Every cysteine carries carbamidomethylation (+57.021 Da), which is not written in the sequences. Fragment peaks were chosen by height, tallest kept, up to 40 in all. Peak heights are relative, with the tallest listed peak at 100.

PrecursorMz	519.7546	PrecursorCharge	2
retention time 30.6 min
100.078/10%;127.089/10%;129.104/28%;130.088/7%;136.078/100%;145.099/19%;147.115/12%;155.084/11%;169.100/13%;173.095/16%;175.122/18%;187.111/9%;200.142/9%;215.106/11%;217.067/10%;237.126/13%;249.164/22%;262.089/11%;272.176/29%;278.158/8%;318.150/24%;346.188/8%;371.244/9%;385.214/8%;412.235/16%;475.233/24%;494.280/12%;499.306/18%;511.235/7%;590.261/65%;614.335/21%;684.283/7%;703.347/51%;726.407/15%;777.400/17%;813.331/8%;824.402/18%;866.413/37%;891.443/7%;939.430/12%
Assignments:
mz,ion
136.078,Imm-Y
145.099,a2
155.084,b2-H2O
173.095,b2
175.122,y1
318.150,b3-H2O
346.188,y3
475.233,y4
511.235,precursor-NH3²⁺
590.261,y5
703.347,y6
866.413,y7
Ranking: {"ATYLDENGR": "near certain"}
Mods: none; Formula: C43H67N13O17; Theoretical neutral mass: 1037.4778 Da; Mass error: +16.2 ppm; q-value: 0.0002; Source protein: Proline--tRNA ligase (proS, A0A2X0R1A9); Stretches of unproven order: A1-T2, N7-G8

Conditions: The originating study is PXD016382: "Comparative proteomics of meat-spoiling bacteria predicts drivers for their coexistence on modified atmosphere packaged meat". Recorded for this sample: material: bacterial cells; medium: meat simulation medium; time: exponential growth phase. Proteolytic enzyme: trypsin. How were the spectra acquired? On Q Exactive HF-X, using HCD.